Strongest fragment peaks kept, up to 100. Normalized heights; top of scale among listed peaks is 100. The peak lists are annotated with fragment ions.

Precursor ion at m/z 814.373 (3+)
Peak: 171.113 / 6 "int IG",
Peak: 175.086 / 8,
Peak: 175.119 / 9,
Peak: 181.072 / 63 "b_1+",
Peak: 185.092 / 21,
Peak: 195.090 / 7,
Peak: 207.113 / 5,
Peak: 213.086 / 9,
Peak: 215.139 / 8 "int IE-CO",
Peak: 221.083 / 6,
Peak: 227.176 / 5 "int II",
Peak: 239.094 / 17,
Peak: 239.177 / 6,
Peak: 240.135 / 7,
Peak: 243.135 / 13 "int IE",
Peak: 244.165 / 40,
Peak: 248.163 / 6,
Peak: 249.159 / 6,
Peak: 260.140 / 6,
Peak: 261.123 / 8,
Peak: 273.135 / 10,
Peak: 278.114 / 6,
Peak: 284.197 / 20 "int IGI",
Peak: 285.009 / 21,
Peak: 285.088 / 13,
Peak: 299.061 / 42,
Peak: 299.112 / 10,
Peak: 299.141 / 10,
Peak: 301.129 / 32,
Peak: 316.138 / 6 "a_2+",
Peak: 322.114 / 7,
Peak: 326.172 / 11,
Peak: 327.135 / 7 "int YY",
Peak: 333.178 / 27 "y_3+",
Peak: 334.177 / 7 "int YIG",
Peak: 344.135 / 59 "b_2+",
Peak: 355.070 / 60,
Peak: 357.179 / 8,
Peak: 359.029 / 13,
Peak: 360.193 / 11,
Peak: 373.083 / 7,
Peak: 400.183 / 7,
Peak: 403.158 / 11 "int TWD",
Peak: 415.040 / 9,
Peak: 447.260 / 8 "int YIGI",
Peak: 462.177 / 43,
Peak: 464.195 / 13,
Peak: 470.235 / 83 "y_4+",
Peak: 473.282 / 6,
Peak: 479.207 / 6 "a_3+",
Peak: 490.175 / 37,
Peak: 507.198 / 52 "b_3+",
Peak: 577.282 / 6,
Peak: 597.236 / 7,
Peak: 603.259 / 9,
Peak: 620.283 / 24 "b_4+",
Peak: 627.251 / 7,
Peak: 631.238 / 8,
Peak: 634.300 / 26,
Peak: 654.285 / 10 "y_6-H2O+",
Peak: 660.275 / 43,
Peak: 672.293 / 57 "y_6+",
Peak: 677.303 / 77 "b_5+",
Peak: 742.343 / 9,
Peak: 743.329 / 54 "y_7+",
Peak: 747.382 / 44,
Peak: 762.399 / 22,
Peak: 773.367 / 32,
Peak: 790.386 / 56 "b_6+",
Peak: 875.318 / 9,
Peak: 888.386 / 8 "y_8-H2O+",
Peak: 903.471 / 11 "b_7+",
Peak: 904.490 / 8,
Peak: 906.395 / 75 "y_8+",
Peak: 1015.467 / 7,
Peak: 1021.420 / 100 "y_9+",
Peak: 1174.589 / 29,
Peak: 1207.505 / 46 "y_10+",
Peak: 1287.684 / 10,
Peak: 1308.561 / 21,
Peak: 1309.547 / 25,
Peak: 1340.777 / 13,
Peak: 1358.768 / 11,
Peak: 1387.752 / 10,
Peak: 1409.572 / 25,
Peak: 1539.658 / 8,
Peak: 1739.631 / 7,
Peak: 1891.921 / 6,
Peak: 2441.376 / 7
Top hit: (carb)-HYYIGIIETTWDYASDHGEK 99%
Elemental formula: C111H153N27O36
Monoisotopic mass: 2440.0972 Da
Matched intensity: 49%
Protein: Ceruloplasmin (CP, P00450)
Residues: 23-42
Taxon: Homo sapiens
Residues the ladder does not order: E8-T10, S15-D16, G18-K20

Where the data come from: The specimen is from Homo sapiens. The sample: material: lung tissue; clinical group: lung squamous cell carcinoma tumor; method: label-free LC-MS/MS, Q Exactive, basic reversed-phase fractionation; fraction: bRPLC fraction 02. enzyme=trypsin. Tandem mass spectra were obtained by HCD.